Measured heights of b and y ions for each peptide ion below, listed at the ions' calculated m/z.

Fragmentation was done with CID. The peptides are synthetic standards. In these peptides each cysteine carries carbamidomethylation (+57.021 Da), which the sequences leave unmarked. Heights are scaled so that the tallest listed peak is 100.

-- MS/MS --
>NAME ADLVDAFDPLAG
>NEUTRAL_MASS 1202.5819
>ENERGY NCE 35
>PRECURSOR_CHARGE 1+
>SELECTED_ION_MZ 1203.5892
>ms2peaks
m/z: 357.213; int: 2; annotation: y4
m/z: 399.224; int: 1; annotation: b4
m/z: 472.240; int: 3; annotation: y5
m/z: 514.251; int: 2; annotation: b5
m/z: 585.288; int: 6; annotation: b6
m/z: 619.309; int: 2; annotation: y6
m/z: 690.346; int: 2; annotation: y7
m/z: 732.356; int: 17; annotation: b7
m/z: 805.373; int: 5; annotation: y8
m/z: 847.383; int: 39; annotation: b8
m/z: 904.441; int: 1; annotation: y9
m/z: 944.436; int: 1; annotation: b9
m/z: 1017.525; int: 2; annotation: y10
m/z: 1057.520; int: 31; annotation: b10
m/z: 1128.557; int: 100; annotation: b11

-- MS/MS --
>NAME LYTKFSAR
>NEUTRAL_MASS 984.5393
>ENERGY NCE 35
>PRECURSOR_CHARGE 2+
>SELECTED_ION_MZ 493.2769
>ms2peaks
m/z: 175.119; int: 9; annotation: y1
m/z: 246.156; int: 3; annotation: y2
m/z: 277.155; int: 22; annotation: b2
m/z: 304.679; int: 6; annotation: y5++
m/z: 327.186; int: 1; annotation: b5++
m/z: 333.188; int: 16; annotation: y3
m/z: 355.203; int: 58; annotation: y6++
m/z: 370.703; int: 3; annotation: b6++
m/z: 378.202; int: 18; annotation: b3
m/z: 436.735; int: 53; annotation: y7++
m/z: 480.257; int: 80; annotation: y4
m/z: 506.297; int: 1; annotation: b4
m/z: 608.352; int: 37; annotation: y5
m/z: 653.366; int: 5; annotation: b5
m/z: 709.399; int: 100; annotation: y6
m/z: 740.398; int: 2; annotation: b6
m/z: 811.435; int: 5; annotation: b7
m/z: 872.462; int: 3; annotation: y7

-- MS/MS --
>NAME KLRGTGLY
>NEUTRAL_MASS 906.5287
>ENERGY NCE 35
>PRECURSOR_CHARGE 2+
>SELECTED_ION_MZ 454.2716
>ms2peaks
m/z: 182.081; int: 26; annotation: y1
m/z: 242.186; int: 2; annotation: b2
m/z: 295.165; int: 4; annotation: y2
m/z: 307.193; int: 2; annotation: b6++
m/z: 363.735; int: 100; annotation: b7++
m/z: 390.224; int: 2; annotation: y7++
m/z: 398.287; int: 5; annotation: b3
m/z: 510.256; int: 1; annotation: y5
m/z: 556.357; int: 3; annotation: b5
m/z: 613.378; int: 6; annotation: b6
m/z: 666.357; int: 9; annotation: y6
m/z: 726.462; int: 37; annotation: b7
m/z: 779.441; int: 19; annotation: y7

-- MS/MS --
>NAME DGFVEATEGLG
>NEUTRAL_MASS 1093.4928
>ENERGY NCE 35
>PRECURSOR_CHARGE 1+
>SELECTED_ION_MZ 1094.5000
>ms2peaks
m/z: 547.272; int: 2; annotation: y6
m/z: 619.272; int: 4; annotation: b6
m/z: 676.315; int: 3; annotation: y7
m/z: 720.320; int: 5; annotation: b7
m/z: 849.362; int: 14; annotation: b8
m/z: 906.384; int: 22; annotation: b9
m/z: 1019.468; int: 100; annotation: b10

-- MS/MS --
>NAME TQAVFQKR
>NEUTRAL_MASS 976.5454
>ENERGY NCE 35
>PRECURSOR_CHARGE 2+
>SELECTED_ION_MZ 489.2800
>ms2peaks
m/z: 175.119; int: 15; annotation: y1
m/z: 230.114; int: 48; annotation: b2
m/z: 289.674; int: 3; annotation: y4++
m/z: 301.151; int: 34; annotation: b3
m/z: 303.214; int: 12; annotation: y2
m/z: 339.208; int: 3; annotation: y5++
m/z: 374.727; int: 30; annotation: y6++
m/z: 400.219; int: 12; annotation: b4
m/z: 402.224; int: 11; annotation: b7++
m/z: 431.272; int: 21; annotation: y3
m/z: 438.756; int: 8; annotation: y7++
m/z: 547.287; int: 3; annotation: b5
m/z: 578.341; int: 54; annotation: y4
m/z: 675.346; int: 6; annotation: b6
m/z: 677.409; int: 36; annotation: y5
m/z: 748.446; int: 100; annotation: y6
m/z: 803.441; int: 6; annotation: b7

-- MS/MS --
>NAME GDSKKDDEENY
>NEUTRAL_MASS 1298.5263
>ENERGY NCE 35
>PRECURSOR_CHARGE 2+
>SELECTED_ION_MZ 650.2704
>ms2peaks
m/z: 296.124; int: 5; annotation: y2
m/z: 373.669; int: 3; annotation: b7++
m/z: 425.167; int: 2; annotation: y3
m/z: 438.191; int: 3; annotation: b8++
m/z: 502.712; int: 4; annotation: b9++
m/z: 516.278; int: 2; annotation: b5
m/z: 520.730; int: 6; annotation: y8++
m/z: 554.209; int: 8; annotation: y4
m/z: 559.733; int: 23; annotation: b10++
m/z: 564.246; int: 100; annotation: y9++
m/z: 621.760; int: 1; annotation: y10++
m/z: 669.236; int: 2; annotation: y5
m/z: 746.332; int: 16; annotation: b7
m/z: 875.374; int: 8; annotation: b8
m/z: 912.358; int: 7; annotation: y7
m/z: 1004.417; int: 21; annotation: b9

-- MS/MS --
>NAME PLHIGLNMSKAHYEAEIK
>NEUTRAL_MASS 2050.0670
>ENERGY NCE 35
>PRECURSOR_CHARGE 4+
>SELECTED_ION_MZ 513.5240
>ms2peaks
m/z: 211.144; int: 6; annotation: b2
m/z: 260.197; int: 31; annotation: y2
m/z: 295.163; int: 2; annotation: y5++
m/z: 316.200; int: 4; annotation: b6++
m/z: 348.203; int: 8; annotation: b3
m/z: 363.529; int: 12; annotation: y9+++
m/z: 364.539; int: 4; annotation: b10+++
m/z: 373.221; int: 12; annotation: b7++
m/z: 376.695; int: 9; annotation: y6++
m/z: 388.218; int: 1; annotation: b11+++
m/z: 389.239; int: 3; annotation: y3
m/z: 392.540; int: 4; annotation: y10+++
m/z: 433.905; int: 7; annotation: b12+++
m/z: 436.220; int: 6; annotation: y11+++
m/z: 438.742; int: 7; annotation: b8++
m/z: 445.224; int: 5; annotation: y7++
m/z: 460.277; int: 8; annotation: y4
m/z: 461.287; int: 38; annotation: b4
m/z: 474.234; int: 15; annotation: y12+++
m/z: 480.743; int: 7; annotation: y8++
m/z: 482.258; int: 7; annotation: b9++
m/z: 488.259; int: 7; annotation: b13+++
m/z: 518.309; int: 5; annotation: b5
m/z: 530.936; int: 17; annotation: y14+++
m/z: 544.790; int: 10; annotation: y9++
m/z: 546.305; int: 2; annotation: b10++
m/z: 554.952; int: 11; annotation: b15+++
m/z: 568.631; int: 18; annotation: y15+++
m/z: 581.824; int: 3; annotation: b11++
m/z: 588.306; int: 29; annotation: y10++
m/z: 589.319; int: 17; annotation: y5
m/z: 597.966; int: 22; annotation: b16+++
m/z: 614.317; int: 100; annotation: y16+++
m/z: 631.393; int: 8; annotation: b6
m/z: 635.661; int: 6; annotation: b17+++
m/z: 650.353; int: 14; annotation: b12++
m/z: 652.012; int: 13; annotation: y17+++
m/z: 653.827; int: 17; annotation: y11++
m/z: 710.848; int: 19; annotation: y12++
m/z: 745.436; int: 6; annotation: b7
m/z: 752.383; int: 5; annotation: y6
m/z: 767.390; int: 4; annotation: y13++
m/z: 796.406; int: 12; annotation: b14++
m/z: 831.925; int: 4; annotation: b15++
m/z: 852.443; int: 5; annotation: y15++
m/z: 876.476; int: 1; annotation: b8
m/z: 889.441; int: 2; annotation: y7
m/z: 896.446; int: 6; annotation: b16++
m/z: 960.479; int: 1; annotation: y8